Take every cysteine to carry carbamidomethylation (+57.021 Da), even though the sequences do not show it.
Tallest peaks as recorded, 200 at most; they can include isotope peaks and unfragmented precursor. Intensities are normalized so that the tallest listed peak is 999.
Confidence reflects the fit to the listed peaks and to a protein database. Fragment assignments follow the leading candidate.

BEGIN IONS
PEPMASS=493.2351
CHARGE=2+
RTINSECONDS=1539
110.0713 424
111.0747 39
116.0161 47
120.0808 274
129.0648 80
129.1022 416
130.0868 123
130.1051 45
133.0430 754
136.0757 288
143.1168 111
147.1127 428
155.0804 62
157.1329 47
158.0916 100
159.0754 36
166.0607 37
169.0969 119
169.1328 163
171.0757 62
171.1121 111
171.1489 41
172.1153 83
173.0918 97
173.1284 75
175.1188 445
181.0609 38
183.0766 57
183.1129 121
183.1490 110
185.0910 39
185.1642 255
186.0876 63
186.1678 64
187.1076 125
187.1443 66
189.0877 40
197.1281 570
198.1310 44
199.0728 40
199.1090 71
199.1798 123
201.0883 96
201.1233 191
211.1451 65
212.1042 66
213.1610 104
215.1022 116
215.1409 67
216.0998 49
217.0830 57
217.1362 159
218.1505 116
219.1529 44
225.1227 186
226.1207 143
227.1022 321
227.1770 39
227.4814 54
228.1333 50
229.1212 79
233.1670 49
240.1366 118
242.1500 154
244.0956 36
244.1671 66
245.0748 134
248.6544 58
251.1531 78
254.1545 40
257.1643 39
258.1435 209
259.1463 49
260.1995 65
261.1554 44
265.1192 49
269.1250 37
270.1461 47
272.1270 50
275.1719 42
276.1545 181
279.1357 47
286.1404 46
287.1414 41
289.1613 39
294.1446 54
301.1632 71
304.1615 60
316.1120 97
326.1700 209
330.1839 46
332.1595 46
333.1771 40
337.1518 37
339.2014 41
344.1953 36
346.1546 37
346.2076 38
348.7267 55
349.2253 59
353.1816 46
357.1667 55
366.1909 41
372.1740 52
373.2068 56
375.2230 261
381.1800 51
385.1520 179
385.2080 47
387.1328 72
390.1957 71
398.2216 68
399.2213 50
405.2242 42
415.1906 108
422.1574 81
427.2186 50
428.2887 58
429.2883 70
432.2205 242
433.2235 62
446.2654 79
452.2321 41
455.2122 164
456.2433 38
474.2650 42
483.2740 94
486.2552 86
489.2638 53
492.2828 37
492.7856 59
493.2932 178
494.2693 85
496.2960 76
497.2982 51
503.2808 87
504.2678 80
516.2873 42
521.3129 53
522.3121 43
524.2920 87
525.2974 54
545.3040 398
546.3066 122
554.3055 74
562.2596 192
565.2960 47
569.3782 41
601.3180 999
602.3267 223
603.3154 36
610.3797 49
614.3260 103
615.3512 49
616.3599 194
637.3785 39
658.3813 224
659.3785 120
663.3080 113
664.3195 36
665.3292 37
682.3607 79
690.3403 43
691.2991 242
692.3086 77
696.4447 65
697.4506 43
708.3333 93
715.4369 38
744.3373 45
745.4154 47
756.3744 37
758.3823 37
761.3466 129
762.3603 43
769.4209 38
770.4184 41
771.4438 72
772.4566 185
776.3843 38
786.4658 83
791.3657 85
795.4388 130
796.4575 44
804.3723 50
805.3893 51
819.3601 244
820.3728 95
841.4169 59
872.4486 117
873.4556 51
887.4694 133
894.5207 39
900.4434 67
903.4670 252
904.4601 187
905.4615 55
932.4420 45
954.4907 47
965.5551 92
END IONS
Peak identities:
129.1022  y1-H2O
130.0868  y1-NH3
130.1051  y1-H2O isotope
133.0430  immonium C(cam)
147.1127  y1
197.1281  a2
198.1310  a2 isotope
225.1227  b2
258.1435  y2-H2O
259.1463  y2-H2O isotope
276.1545  y2
301.1632  y5++
326.1700  internal PEV
372.1740  y6-H2O++
375.2230  y3
381.1800  y6++
385.1520  b3
387.1328  internal CPE
455.2122  internal PEVE
486.2552  y4-H2O
504.2678  y4
601.3180  y5
602.3267  y5 isotope
761.3466  y6
Candidate peptides: {"[Gln->pyro-Glu]-QICPEVEK": "99%"}
PTMs: cyclisation to pyroglutamate on the N-terminus
Calculated monoisotopic mass: 984.4586 Da
Intensity explained: 27%
Organism: Bos taurus
Residues whose order the peaks leave open: Q1-I2

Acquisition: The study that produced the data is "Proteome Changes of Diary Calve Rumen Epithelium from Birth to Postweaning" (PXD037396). The sample originates from Bos taurus. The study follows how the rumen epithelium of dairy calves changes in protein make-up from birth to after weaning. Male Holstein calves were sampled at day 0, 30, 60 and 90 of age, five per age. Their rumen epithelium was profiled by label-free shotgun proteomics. Sample conditions: strain: Holstein; material: rumen epithelium. Digestion was done with trypsin. These are HCD spectra acquired on Q Exactive HF.